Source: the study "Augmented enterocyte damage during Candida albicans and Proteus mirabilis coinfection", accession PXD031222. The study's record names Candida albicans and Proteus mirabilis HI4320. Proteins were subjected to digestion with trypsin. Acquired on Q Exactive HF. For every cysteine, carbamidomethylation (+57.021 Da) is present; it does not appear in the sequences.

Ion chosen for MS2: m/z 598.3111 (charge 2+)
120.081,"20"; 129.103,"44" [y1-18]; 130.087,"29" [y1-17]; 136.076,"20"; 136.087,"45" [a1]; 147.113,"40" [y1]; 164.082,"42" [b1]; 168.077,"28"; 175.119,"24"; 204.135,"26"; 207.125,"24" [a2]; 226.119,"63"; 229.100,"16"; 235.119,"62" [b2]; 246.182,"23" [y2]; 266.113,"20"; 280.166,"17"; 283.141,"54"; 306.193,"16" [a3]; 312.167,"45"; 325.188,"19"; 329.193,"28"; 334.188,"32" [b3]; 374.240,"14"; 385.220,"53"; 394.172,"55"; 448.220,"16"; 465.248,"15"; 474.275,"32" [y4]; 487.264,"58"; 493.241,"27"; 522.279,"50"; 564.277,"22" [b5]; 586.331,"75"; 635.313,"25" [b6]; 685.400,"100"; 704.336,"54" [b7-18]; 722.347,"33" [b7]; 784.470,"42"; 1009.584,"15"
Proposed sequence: [Delta:H(2)C(2)]-HAVTEASPMVK
Assignment confidence: 80%
Competing matches: anything else, probability 20%